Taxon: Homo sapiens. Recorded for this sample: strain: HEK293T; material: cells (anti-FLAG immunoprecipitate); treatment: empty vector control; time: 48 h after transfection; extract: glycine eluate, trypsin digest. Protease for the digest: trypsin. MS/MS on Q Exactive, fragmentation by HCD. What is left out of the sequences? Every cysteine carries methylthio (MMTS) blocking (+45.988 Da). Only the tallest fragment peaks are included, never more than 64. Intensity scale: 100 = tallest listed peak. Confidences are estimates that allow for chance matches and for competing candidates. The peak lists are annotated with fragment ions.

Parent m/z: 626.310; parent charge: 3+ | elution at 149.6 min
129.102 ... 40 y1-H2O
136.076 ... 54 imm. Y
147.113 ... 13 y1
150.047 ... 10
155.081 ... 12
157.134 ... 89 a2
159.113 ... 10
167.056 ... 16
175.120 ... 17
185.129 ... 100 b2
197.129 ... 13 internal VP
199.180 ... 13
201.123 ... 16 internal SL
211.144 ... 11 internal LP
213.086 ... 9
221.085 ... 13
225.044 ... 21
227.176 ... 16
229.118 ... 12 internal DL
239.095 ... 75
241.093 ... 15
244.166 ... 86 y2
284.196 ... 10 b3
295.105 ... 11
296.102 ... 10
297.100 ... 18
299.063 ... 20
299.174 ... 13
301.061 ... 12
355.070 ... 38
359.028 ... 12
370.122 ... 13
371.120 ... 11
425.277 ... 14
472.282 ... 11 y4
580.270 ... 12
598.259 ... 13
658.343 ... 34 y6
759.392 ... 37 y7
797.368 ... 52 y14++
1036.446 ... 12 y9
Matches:
1. AIVPPYSLCQTGEDLPK, secure
Modifications: only the fixed ones | Elemental formula: C83H133N19O26S2 | Calculated monoisotopic mass: 1875.9111 Da | Share of listed intensity explained: 58% | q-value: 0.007 | Protein's organism: Homo sapiens | Measured neutral mass: 1875.908 Da